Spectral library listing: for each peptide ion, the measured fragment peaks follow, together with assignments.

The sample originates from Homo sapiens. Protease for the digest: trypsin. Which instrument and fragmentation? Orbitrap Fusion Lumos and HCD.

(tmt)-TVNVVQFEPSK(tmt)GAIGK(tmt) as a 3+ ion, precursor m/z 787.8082
110.071=9.5
120.080=14.2 <Imm-F>
169.097=8.8
173.149=12.4
175.119=8.8
175.156=6.0
178.317=8.6
178.336=14.5
188.160=5.6
214.118=9.0 <internal VN>
230.170=100.0 <cleaved tag>
248.181=6.6
287.192=8.2
303.222=7.9 <a1>
331.218=34.6 <b1>
376.276=21.1 <y1>
402.294=6.7 <a2>
430.287=26.6 <b2>
433.298=27.2 <y2>
473.326=10.7
516.343=9.3
544.330=60.1 <b3>
545.322=12.9
546.382=15.5 <y3>
560.365=6.0
599.384=5.8 <y8-18^2>
608.395=97.9 <y8^2>
615.403=21.6 <a4>
643.398=61.3 <b4>
670.414=6.6 <internal PSK(tmt)GA>
672.917=7.2 <y9^2>
673.422=8.9 <y9^2 M+1>
674.441=37.8 <y5>
701.412=6.5
714.468=6.0 <a5>
742.466=48.7 <b5>
746.451=13.5 <y10^2>
782.139=22.0 <precursor-17^3>
801.466=6.8
810.472=10.1
810.982=13.6
842.524=6.3
844.505=6.6
860.018=13.3 <y12^2>
860.519=18.3 <y12^2 M+1>
870.525=35.7 <b6>
873.001=7.6 <b12^2>
908.526=7.8 <b13^2>
909.544=6.1 <y13^2>
910.050=8.5 <y13^2 M+1>
966.576=8.9 <y14^2>
990.480=14.6
1016.602=10.8
1017.592=14.6 <b7>
1058.661=6.9
1059.658=15.1
1060.665=30.1
1067.126=7.6
1094.135=6.2
1102.617=13.5
1103.144=34.9
1103.646=66.5
1146.639=31.6 <b8>
1215.782=35.3 <y8>
Conf.: 99%

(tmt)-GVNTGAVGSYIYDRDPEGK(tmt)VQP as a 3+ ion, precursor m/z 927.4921
117.556=9.0
133.111=10.0
136.076=24.9 <Imm-Y>
142.386=9.4
178.332=100.0
199.502=11.4
207.700=11.5
226.118=21.0 <y2-18>
227.101=21.7 <y2-17>
230.169=98.6 <cleaved tag>
287.192=42.0 <b1>
358.266=41.8 <a2>
386.257=30.8 <b2>
390.424=13.4
500.305=38.1 <b3>
601.349=14.8 <b4>
627.853=41.5 <y9^2>
641.386=17.3 <internal PEGK(tmt)>
658.371=19.3 <b5>
701.414=26.6 <a6>
729.409=77.2 <b6>
740.465=24.0 <y5-17>
757.478=18.3 <y5>
813.428=17.0
813.767=51.1
828.465=36.1 <b7>
837.458=36.9
846.778=27.3
847.127=18.5
850.950=14.3
855.450=15.1
856.431=15.5
863.453=16.9
868.508=39.3 <y6-18>
880.142=32.6
886.501=17.1
889.147=22.4
889.469=95.2
895.470=71.8
899.450=68.8 <b15^2>
899.953=92.9 <b15^2 M+1>
900.437=21.0
921.820=30.8 <precursor-17^3>
954.518=17.3 <b9-18>
972.524=20.3 <b9>
983.563=76.4 <y7>
1012.507=16.1 <b17^2>
1012.980=20.6
1091.053=25.8
1135.584=19.4 <b10>
1141.582=21.2
1198.584=17.5
1255.129=27.3
1255.651=31.1
1256.638=15.7
1264.667=17.2
1312.181=21.1
1312.668=51.6
Conf.: 99%

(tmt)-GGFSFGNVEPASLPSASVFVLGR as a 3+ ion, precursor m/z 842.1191
110.071=15.9
120.080=27.8 <Imm-F>
136.075=19.0
141.102=10.5 <internal PA-28>
159.091=7.1
169.097=16.7 <internal PA>
172.073=5.3 <internal GN>
173.129=7.2 <internal SL-28>
175.118=8.9 <y1>
178.330=82.4
199.107=5.3 <internal EP-28>
201.122=6.1 <internal SL>
213.160=5.5 <internal VL>
227.102=10.9 <internal EP>
229.117=6.6 <internal VE>
230.170=43.5 <cleaved tag>
238.119=36.5 <internal PAS-18>
256.129=18.1 <internal PAS>
342.127=6.5
343.161=5.8 <internal NVE>
351.204=6.2
376.276=38.1
425.041=5.5
447.314=22.3
461.181=6.1
473.327=19.4
491.281=6.3 <b3>
498.260=6.7
505.300=10.5
518.349=7.5
530.346=6.3
552.625=6.4
560.304=6.7 <b4-18>
561.842=7.4
562.342=9.7
578.320=20.5 <b4>
633.402=8.1
663.381=7.0
702.048=6.9
725.378=15.0 <b5>
726.400=6.7
728.435=7.0
777.435=9.0
782.404=18.9 <b6>
815.510=6.1
844.464=7.0
848.493=11.5 <y8>
868.464=9.1
883.445=7.3
896.445=60.4 <b7>
900.492=7.1 <y18^2>
925.475=7.6
935.525=15.4 <y9>
951.488=8.0
968.522=9.1
969.539=8.4
984.024=9.9
995.518=19.4 <b8>
1015.561=6.7 <y10-17>
1032.582=100.0 <y10>
1124.555=43.3 <b9>
1232.706=9.4 <y12>
1233.689=10.5
1400.791=30.6 <y14>
Conf.: 99%

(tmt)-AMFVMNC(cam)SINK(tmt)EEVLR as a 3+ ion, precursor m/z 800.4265
110.071=11.0
120.080=16.9 <Imm-F>
136.075=11.0
155.081=9.4
175.118=46.2 <y1>
178.325=76.9
183.150=10.1
200.138=50.5
228.133=38.5
230.169=100.0 <cleaved tag>
273.212=15.3 <a1>
288.202=9.7 <y2>
301.206=30.6 <b1>
302.150=16.0
311.170=32.6
329.183=11.4
356.710=9.6
376.273=20.7
378.182=9.8 <internal MFV>
382.209=18.5
387.273=10.6 <y3>
398.239=16.6
432.247=26.4 <b2>
433.240=13.5
505.316=10.4
515.298=10.6
516.313=17.0 <y4>
520.273=26.1
551.320=13.3 <a3>
579.313=45.0 <b3>
591.309=38.9
652.305=11.1
678.382=53.4 <b4>
687.284=23.1
690.376=28.7
738.883=10.0
780.361=15.0
794.422=18.5 <precursor-18^3>
803.462=14.3
809.422=21.3 <b5>
861.443=11.8 <y12^2>
910.983=16.8 <y13^2>
917.500=26.1
923.467=15.7 <b6>
941.375=24.0
942.481=10.4 <b12^2>
984.513=18.8 <y14^2>
1007.004=26.2 <b13^2>
1030.596=12.2
1050.034=18.0 <y15^2>
1056.534=13.4 <b14^2>
1072.419=19.3
1085.540=15.0
1087.601=55.7
1099.617=11.0
1113.068=12.7 <b15^2>
1116.641=11.5
1121.078=17.3
1121.576=43.6
1200.692=25.0
1271.733=22.5
1276.493=16.3
1372.788=10.4
1373.548=14.6
Conf.: 99%

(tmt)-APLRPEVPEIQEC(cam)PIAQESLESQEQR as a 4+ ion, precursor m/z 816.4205
120.081=13.6
136.075=23.6
169.133=13.4
175.118=26.0 <y1>
178.326=86.3
183.148=21.7
230.169=56.8 <cleaved tag>
232.140=16.6
240.098=12.7
242.149=13.8
244.092=17.1
288.203=18.5
343.254=13.8
355.125=24.3
376.276=21.8
444.236=13.9
558.347=24.0
609.855=61.6 <b9^2>
624.391=15.0
629.380=44.8
638.390=17.4
647.311=18.2 <y5>
658.896=13.5
666.396=29.1 <b10^2>
672.915=19.1
689.917=22.1
694.330=22.6
706.915=20.9
707.427=14.0
708.433=20.4
730.424=71.6 <b11^2>
730.903=13.6
731.378=22.0
750.868=15.7
758.423=100.0
763.447=25.8
776.354=24.6 <y6>
794.947=43.4 <b12^2>
796.914=19.9
820.490=26.1
829.455=28.5
843.929=27.2
860.963=36.7
874.964=69.4 <b13^2>
875.477=36.8
880.004=21.9
887.465=89.6
889.435=15.2 <y7>
966.026=13.8
976.474=35.2 <y8>
977.001=23.2
980.042=27.0 <b15^2>
981.029=20.1
981.281=18.8
988.523=13.9
1016.507=62.2
1026.532=15.3
1034.547=22.2
1105.512=21.4 <y9>
1131.534=68.9
1145.610=20.6
1233.568=17.7 <y10>
1259.604=35.5
1304.600=21.1 <y11>
Conf.: 99%